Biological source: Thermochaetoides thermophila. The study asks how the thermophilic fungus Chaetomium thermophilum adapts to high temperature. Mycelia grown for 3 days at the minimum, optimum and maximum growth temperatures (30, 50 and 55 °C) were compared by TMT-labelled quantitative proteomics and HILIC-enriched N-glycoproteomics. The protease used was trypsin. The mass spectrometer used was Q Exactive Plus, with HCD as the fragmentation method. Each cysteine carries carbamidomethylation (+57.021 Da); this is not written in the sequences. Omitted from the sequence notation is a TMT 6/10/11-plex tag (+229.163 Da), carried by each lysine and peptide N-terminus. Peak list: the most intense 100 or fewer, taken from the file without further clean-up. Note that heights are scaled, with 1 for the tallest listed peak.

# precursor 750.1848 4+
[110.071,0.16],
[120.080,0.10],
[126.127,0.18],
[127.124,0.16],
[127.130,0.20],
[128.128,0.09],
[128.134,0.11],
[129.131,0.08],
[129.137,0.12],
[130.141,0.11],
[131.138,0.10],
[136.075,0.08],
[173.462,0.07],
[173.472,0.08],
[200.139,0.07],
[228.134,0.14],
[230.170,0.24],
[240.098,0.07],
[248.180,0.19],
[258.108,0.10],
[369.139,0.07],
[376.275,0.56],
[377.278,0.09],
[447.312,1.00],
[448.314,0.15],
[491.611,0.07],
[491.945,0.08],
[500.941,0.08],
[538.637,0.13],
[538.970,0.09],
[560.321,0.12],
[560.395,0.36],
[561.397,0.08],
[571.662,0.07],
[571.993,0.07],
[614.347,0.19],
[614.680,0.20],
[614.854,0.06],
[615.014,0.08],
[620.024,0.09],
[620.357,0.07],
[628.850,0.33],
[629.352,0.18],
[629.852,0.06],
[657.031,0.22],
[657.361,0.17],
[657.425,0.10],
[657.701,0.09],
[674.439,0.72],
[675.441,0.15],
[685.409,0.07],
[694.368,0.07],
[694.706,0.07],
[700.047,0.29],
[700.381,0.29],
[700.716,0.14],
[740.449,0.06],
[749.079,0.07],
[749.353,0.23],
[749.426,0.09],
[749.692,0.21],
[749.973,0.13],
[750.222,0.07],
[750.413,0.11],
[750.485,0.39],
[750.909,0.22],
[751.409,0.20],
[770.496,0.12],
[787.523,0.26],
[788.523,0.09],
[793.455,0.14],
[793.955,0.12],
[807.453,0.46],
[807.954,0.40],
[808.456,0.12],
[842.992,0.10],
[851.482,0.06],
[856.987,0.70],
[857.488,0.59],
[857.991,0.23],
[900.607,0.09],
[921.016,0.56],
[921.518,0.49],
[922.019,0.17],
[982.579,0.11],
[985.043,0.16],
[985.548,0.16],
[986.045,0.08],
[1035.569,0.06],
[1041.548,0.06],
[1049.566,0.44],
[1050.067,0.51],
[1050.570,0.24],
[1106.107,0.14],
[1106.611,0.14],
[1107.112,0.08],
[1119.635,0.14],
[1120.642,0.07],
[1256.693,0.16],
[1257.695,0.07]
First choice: PATLQIEHHPFLVQQELLNLAK
Certainty: 0.99
Mods: only the fixed ones; Chemical formula: C133[13C]8H227N33[15N]2O36; Cleavages seen: 15 of 21; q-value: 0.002; Species: Chaetomium thermophilum; Observed mass: 2996.710 Da; Residues whose order the peaks leave open: P1-Q5, I6-E7, P10-F11
Peak labels: 110.07 Imm-H; 120.08 Imm-F; 126.13 reporter; 127.12 reporter; 127.13 reporter; 128.13 reporter; 128.13 reporter; 129.13 reporter; 129.14 reporter; 130.14 reporter; 131.14 reporter; 200.14 VQ-CO internal; 228.13 VQ internal; 230.17 intact tag; 240.10 QE-H2O internal; 258.11 QE internal; 376.28 y1; 377.28 y1 isotope; 447.31 y2; 448.31 y2 isotope; 500.94 b11^3+; 538.64 b12^3+; 538.97 b12^3+ isotope; 560.32 b8^2+; 560.40 y3; 561.40 y3 isotope; 571.66 b13^3+; 571.99 b13^3+ isotope; 614.35 b14^3+; 614.68 b14^3+ isotope; 615.01 b14^3+ 2nd isotope; 628.85 b9^2+; 629.35 b9^2+ isotope; 629.85 b9^2+ 2nd isotope; 657.03 b15^3+; 657.36 b15^3+ isotope; 657.70 b15^3+ 2nd isotope; 674.44 y4; 675.44 y4 isotope; 700.05 b16^3+; 700.38 b16^3+ isotope; 700.72 b16^3+ 2nd isotope; 740.45 b5; 770.50 y5-NH3; 787.52 y5; 788.52 y5 isotope; 807.45 b12^2+; 807.95 b12^2+ isotope; 808.46 b12^2+ 2nd isotope; 856.99 b13^2+; 857.49 b13^2+ isotope; 857.99 b13^2+ 2nd isotope; 900.61 y6; 921.02 b14^2+; 921.52 b14^2+ isotope; 922.02 b14^2+ 2nd isotope; 982.58 b7; 985.04 b15^2+; 985.55 b15^2+ isotope; 986.05 b15^2+ 2nd isotope; 1049.57 b16^2+; 1050.07 b16^2+ isotope; 1050.57 b16^2+ 2nd isotope; 1106.11 b17^2+; 1106.61 b17^2+ isotope; 1107.11 b17^2+ 2nd isotope; 1119.64 b8; 1120.64 b8 isotope; 1256.69 b9; 1257.70 b9 isotope